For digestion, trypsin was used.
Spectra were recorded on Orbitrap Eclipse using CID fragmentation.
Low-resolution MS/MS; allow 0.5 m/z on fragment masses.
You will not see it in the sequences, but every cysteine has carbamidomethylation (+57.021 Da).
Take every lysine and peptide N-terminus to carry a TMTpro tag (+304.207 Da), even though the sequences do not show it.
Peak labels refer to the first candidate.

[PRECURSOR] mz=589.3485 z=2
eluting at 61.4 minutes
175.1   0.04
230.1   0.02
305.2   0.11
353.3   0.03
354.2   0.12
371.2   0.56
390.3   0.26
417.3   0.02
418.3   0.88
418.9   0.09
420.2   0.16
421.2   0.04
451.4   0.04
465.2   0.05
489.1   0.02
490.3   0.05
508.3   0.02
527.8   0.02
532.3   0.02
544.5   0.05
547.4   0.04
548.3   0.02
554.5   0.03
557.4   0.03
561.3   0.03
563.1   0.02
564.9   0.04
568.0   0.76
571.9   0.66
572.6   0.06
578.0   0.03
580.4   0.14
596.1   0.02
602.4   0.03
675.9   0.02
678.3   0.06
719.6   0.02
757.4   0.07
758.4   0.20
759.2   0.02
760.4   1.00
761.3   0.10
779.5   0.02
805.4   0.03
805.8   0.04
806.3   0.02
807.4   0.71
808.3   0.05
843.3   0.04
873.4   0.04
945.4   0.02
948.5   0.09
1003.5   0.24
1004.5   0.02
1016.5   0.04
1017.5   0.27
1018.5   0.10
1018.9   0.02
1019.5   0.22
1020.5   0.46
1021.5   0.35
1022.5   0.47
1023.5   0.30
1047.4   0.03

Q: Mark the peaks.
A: 175.1 is y1 | 371.2 is y3 | 760.4 is y6 | 418.3 is b1 | 678.3 is b3 | 807.4 is b4 | 1003.5 is b6 | 353.3 is y3-H2O | 354.2 is y3-NH3 | 390.3 is a1 | 779.5 is a4 | 580.4 is prec-H2O²⁺ | 761.3 is y6 M+1 | 808.3 is b4 M+1 | 1004.5 is b6 M+1

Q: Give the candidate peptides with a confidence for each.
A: IPYEPVR (confidence 90%)

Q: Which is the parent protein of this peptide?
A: Multifunctional oxoglutarate decarboxylase/oxoglutarate dehydrogenase thiamine pyrophosphate-binding subunit/dihydrolipoyllysine-residue succinyltransferase subunit (J4032_06885, A0ABY3WLB5), residues 407 to 413; it is shared, with other genes numbering 1.

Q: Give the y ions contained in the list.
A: y1, y3 and y6.

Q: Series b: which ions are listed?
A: b1, b3, b4 and b6.